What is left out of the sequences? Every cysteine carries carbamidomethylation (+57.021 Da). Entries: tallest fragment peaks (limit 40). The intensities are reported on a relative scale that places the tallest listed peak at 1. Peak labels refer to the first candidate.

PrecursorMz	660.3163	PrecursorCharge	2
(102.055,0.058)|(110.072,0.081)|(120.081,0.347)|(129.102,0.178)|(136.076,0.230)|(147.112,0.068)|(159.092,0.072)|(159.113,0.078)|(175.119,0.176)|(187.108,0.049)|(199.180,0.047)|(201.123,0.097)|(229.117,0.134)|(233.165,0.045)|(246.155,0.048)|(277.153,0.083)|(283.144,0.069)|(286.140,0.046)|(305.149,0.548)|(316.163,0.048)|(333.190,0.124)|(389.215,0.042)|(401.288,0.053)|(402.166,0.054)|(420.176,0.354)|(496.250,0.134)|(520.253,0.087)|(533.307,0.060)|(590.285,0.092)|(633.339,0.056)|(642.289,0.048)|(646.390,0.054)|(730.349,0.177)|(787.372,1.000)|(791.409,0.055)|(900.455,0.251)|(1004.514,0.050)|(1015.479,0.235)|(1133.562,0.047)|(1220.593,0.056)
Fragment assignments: y1 +R (175.119); y2 +A (246.155); y3 +S (333.190); y4 +Y (496.250); y6 +AY (730.349); y7 +G (787.372); y8 +L (900.455); y9 +D (1015.479); b2 +(+27.99)-YL (305.149); b3 +D (420.176); b5 +LG (590.285); y3-NH3 (316.163); y5-NH3 (642.289); b3-H2O (402.166); a2 (277.153); LD-CO internal (201.123); LD internal (229.117); DLG internal (286.140); immonium Y (136.076)
Sequences that fit:
#1 (+27.99)-YLDLGAYYSAR 85%
Mods: formylation on the N-terminus
Error: -1.0 ppm
Cleavages seen: 8 of 10
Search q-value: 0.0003
Protein: NADH dehydrogenase [ubiquinone] 1 beta subcomplex subunit 10 (Ndufb10, Q9DCS9)
Taxon: Mus musculus
Measured neutral mass: 1318.618 Da
Stretches of unproven order: Y1-L2, A6-Y7

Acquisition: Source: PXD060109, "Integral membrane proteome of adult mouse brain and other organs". Species: Mus musculus. Recorded for this sample: genotype: wild type; material: heart; extract: integral membrane fraction (carbonate-extracted); time: adult. Cleaved with trypsin.